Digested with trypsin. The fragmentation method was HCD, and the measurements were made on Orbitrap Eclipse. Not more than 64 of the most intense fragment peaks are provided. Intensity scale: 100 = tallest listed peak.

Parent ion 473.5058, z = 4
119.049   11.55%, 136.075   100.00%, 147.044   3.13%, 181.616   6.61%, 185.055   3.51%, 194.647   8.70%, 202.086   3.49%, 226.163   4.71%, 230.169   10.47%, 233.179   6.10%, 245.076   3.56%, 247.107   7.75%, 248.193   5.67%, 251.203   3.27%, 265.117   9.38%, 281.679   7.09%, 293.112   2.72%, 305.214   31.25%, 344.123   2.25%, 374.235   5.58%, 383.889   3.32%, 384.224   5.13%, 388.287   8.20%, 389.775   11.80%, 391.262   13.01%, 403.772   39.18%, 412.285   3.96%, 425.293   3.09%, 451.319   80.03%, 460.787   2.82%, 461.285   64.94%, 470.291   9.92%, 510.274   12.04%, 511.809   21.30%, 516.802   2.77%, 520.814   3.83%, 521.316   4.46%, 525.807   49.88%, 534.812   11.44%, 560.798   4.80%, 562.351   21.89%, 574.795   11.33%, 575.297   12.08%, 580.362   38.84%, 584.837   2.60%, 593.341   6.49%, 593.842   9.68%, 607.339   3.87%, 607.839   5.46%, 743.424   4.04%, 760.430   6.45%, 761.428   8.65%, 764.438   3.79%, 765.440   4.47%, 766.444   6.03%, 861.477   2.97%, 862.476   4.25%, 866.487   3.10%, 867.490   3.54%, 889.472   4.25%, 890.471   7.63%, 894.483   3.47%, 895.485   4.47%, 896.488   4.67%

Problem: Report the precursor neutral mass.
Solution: 1889.994 Da, calculated as (m/z − 1.00728) × 4.

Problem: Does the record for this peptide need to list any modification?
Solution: Yes, report a TMTpro tag on the N-terminus, phosphorylation on S1, a TMTpro tag on K2 and a TMTpro tag on K7.

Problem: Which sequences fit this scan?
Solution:
1. [TMTpro]-S[Phospho]K[TMTpro]DEYEK[TMTpro] | 99%

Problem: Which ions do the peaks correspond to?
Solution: 136.075 imm. Y; 226.163 y1²⁺; 245.076 DE internal; 265.117 EY-CO internal; 281.679 y2-H2O²⁺; 293.112 EY internal; 305.214 intact tag; 403.772 b2-H3PO4²⁺; 451.319 y1; 461.285 b3-H3PO4²⁺; 510.274 b3²⁺; 525.807 b4-H3PO4²⁺; 562.351 y2-H2O; 574.795 b4²⁺; 575.297 b4²⁺ 13C; 580.362 y2; 607.339 b5-H3PO4²⁺; 607.839 b5-H3PO4²⁺ 13C; 743.424 y3

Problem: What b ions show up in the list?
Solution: b3 and b4.

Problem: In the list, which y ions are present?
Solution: y1, y2 and y3.

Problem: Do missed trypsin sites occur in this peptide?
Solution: 1, namely after K2.